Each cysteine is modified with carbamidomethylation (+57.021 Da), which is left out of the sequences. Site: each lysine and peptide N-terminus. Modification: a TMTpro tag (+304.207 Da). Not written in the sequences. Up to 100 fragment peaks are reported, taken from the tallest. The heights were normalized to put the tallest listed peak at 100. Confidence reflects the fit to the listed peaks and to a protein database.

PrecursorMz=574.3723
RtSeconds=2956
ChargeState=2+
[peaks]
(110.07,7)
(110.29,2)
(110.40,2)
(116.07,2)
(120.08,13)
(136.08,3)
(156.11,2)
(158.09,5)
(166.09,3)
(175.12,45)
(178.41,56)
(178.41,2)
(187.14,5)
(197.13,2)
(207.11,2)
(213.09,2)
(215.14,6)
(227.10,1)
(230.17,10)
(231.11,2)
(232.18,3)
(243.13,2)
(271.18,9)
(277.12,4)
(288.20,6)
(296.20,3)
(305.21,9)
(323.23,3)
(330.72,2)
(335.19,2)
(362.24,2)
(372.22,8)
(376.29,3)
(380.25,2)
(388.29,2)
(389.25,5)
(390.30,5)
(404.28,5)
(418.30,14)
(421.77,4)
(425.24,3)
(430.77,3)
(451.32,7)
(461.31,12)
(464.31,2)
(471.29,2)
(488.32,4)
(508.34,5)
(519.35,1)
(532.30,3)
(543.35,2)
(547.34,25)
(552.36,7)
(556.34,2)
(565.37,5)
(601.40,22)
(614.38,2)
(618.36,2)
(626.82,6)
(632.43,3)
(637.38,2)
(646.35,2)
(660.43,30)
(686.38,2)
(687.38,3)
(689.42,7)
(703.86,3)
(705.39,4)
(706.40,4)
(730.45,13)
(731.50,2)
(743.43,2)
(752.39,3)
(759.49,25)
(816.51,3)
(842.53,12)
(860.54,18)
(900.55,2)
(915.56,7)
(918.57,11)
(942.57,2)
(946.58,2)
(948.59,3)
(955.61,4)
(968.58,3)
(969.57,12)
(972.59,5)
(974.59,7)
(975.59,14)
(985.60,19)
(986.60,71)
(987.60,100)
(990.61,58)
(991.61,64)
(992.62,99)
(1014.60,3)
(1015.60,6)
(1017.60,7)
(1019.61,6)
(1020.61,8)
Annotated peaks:
158.09 y1-NH3
175.12 y1
271.18 y2-NH3
288.20 y2
305.21 cleaved tag
372.22 y3-NH3
389.25 y3
390.30 a1
418.30 b1
471.29 y4-NH3
488.32 y4
519.35 a2
547.34 b2
565.37 precursor-H2O++
601.40 y5
632.43 a3
660.43 b3
730.45 y6
731.50 a4
759.49 b4
842.53 b5-H2O
860.54 b5
955.61 b6-H2O
Putative IDs: {"IEIVTLR": "confident"}
Modifications: only the fixed ones
Chemical formula: C46[13C]7H95N11[15N]2O14
Mass error: +0.3 ppm
Explained intensity: 26%
Cleavages seen: 6 of 6
From protein: Rab GTPase-binding effector protein 2 (RABEP2, Q9H5N1)
Residues: 444-450
Protein's organism: Homo sapiens
Order not fixed by the main ion series: none

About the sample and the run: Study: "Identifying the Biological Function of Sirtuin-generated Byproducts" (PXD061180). Species: Homo sapiens. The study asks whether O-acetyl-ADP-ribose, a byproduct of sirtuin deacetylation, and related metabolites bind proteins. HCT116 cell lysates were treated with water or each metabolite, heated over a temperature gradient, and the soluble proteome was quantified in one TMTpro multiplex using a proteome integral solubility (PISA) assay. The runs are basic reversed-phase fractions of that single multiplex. Sample conditions: strain: HCT116; material: cell lysate; extract: soluble fraction after 48-58 °C heat gradient; multiplexed treatments: water control, O-acetyl-ADP-ribose, ADP-ribose, nicotinamide, NAD, AMP (1 mM each). The proteins had been digested by trypsin. Mass spectrometer Orbitrap Fusion Lumos, fragmentation HCD.